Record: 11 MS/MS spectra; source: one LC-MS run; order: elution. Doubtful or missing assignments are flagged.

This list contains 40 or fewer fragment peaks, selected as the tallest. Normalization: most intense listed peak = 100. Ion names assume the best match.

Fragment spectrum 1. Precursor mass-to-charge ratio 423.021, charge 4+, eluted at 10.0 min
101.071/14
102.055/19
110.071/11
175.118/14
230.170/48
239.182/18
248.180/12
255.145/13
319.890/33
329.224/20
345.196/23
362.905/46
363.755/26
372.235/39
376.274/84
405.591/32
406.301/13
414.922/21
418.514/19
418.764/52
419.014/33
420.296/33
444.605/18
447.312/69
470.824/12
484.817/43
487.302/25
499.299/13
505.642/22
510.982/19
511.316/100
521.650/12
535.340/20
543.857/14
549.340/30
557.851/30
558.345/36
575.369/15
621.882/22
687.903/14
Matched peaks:
ion	m/z
immonium Q	101.07
immonium E	102.06
tag ion	230.17
b(4)(3+)	329.22
b(2)-NH3(2+)	363.76
b(5)(3+)	372.24
y(1)	376.27
b(6)(3+)	414.92
precursor-H2O(4+)	418.51
precursor-NH3(4+)	418.76
precursor-NH3(4+)+i	419.01
b(3)-NH3(2+)	420.30
y(2)	447.31
b(4)-NH3(2+)	484.82
b(5)-NH3(2+)	549.34
b(5)(2+)	557.85
y(3)-NH3	558.35
y(3)	575.37
b(6)(2+)	621.88
Proposed sequence: (tmt)-RK(tmt)LEEQAK(tmt)
Assignment confidence: 55%
Alternatives: (tmt)-EK(tmt)RELQAK(tmt) (prob. 15%)
Another sequence also explains some of the peaks.

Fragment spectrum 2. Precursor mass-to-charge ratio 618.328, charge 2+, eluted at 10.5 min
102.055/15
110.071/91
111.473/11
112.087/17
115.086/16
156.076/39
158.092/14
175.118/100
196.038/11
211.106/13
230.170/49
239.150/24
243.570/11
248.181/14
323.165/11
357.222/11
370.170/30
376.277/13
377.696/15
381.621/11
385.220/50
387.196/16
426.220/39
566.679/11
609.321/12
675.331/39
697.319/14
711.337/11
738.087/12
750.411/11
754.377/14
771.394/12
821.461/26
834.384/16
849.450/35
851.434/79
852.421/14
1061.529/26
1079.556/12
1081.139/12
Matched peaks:
ion	m/z
a(1)	102.06
immonium R-NH3	112.09
y(1)-NH3	158.09
y(1)	175.12
b(2)-H2O	211.11
a(3)	357.22
y(3)-NH3	370.17
y(7)(2+)	377.70
b(3)	385.22
y(3)	387.20
y(8)(2+)	426.22
precursor-H2O(2+)	609.32
y(7)	754.38
a(8)	821.46
b(8)	849.45
y(8)	851.43
b(10)	1061.53
Proposed sequence: (ac)-SVRPPQAAPDR
Assignment confidence: 60%

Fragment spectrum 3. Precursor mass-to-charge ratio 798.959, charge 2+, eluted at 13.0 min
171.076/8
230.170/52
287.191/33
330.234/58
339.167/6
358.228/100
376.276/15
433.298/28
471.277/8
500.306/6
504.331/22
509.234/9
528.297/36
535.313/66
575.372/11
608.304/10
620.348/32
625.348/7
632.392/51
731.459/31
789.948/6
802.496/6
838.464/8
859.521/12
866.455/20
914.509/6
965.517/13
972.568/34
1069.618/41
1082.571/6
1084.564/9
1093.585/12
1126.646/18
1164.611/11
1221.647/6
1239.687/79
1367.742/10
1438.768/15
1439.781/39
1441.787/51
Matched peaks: -
Proposed sequence: none found

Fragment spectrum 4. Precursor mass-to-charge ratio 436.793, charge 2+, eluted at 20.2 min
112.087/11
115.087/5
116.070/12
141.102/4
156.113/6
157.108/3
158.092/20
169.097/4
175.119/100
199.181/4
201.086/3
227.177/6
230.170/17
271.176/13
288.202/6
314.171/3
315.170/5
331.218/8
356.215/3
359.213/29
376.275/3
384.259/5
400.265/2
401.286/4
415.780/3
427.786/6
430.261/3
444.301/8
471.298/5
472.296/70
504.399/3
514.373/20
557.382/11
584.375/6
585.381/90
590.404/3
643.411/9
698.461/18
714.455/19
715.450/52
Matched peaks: -
Proposed sequence: not identified

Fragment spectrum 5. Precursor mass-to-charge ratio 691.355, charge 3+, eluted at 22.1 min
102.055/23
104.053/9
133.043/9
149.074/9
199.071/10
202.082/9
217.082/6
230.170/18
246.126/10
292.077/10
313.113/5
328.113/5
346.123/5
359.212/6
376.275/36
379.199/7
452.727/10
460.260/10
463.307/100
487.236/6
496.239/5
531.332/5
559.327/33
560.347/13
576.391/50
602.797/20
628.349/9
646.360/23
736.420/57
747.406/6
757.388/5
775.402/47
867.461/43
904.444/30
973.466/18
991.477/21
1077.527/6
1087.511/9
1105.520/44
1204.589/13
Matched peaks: -
Proposed sequence: no confident match

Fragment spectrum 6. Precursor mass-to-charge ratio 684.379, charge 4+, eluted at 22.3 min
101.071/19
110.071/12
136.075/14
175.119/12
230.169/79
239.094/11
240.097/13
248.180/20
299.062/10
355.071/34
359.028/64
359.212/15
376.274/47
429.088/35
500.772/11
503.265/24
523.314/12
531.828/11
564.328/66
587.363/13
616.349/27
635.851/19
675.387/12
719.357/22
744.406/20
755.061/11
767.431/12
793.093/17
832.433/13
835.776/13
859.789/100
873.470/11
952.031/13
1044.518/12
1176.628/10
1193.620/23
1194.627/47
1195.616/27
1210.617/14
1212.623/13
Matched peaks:
ion	m/z
tag ion	230.17
b(1)	359.21
y(1)	376.27
y(5)-NH3(2+)	523.31
y(5)(2+)	531.83
y(10)(3+)	564.33
b(4)	719.36
y(15)(3+)	755.06
b(5)	832.43
y(12)(2+)	952.03
b(7)	1044.52
Proposed sequence: (tmt)-EISC(cam)LPDTLREEEAK(tmt)EK(tmt)
Assignment confidence: 85%
Intensity explained: 31%; Order not fixed by the main ion series: S3-C4, P6-D7, T8-E12, E13-E16

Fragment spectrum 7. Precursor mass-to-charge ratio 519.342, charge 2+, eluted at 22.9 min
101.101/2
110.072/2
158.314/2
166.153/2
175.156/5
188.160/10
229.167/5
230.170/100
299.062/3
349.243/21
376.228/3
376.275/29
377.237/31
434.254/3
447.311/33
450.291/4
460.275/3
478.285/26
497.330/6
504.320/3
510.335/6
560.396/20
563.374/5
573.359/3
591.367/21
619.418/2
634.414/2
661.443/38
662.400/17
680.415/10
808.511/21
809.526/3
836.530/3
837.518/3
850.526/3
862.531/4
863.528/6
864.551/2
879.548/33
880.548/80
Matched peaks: -
Proposed sequence: none found

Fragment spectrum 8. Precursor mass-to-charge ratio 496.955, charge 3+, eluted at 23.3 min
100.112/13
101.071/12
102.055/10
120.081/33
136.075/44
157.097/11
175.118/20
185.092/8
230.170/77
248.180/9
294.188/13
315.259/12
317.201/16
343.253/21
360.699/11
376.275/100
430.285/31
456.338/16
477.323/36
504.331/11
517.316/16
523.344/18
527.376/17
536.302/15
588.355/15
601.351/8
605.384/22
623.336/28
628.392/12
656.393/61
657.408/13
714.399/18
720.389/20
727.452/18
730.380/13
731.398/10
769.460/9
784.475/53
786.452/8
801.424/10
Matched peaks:
ion	m/z
immonium E	102.06
tag ion	230.17
b(1)	317.20
y(4)(2+)	360.70
y(1)	376.28
b(2)	430.29
y(2)	536.30
y(3)	623.34
y(4)	720.39
b(5)	769.46
Proposed sequence: (tmt)-SLPELPSC(cam)K(tmt)
Assignment confidence: 95%
Intensity explained: 36%; Order not fixed by the main ion series: P3-L5

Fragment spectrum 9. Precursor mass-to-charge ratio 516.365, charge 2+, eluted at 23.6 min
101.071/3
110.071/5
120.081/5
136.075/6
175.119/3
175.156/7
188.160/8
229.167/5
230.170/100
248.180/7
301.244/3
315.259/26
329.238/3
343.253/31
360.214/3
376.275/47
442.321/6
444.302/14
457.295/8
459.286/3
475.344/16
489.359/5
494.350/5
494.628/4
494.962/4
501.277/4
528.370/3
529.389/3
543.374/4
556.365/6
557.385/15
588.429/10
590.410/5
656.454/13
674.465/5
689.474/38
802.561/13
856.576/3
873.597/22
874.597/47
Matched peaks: -
Proposed sequence: no reliable match

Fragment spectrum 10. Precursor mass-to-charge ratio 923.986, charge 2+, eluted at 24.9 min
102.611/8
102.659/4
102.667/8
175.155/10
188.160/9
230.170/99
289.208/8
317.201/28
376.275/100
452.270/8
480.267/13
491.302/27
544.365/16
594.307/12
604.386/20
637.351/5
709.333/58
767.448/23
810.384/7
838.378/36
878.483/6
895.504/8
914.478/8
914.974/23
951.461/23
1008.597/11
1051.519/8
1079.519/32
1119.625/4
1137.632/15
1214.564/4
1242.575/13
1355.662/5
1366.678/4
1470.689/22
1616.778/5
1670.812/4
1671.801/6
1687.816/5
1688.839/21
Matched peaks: -
Proposed sequence: unknown

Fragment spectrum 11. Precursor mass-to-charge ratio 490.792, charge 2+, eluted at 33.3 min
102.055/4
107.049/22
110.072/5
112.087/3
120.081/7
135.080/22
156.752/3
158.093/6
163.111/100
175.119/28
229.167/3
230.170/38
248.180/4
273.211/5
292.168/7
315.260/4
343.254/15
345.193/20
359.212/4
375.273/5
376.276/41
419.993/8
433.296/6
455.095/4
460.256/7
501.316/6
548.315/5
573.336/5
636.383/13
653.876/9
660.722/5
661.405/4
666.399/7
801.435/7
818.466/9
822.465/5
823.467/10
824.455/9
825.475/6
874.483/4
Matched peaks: -
Proposed sequence: no confident match

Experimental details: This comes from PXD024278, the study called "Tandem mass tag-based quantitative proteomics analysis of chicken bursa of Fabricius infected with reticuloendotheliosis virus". The biological material was derived from Gallus gallus. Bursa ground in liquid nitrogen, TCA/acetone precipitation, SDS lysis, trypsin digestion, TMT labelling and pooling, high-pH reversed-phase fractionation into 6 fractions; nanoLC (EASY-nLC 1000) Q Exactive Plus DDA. Sample details: strain: specific-pathogen-free chicken; material: bursa of Fabricius; fraction: 5. Proteins were cut into peptides with trypsin. Spectra were acquired by HCD fragmentation; the instrument was Q Exactive Plus.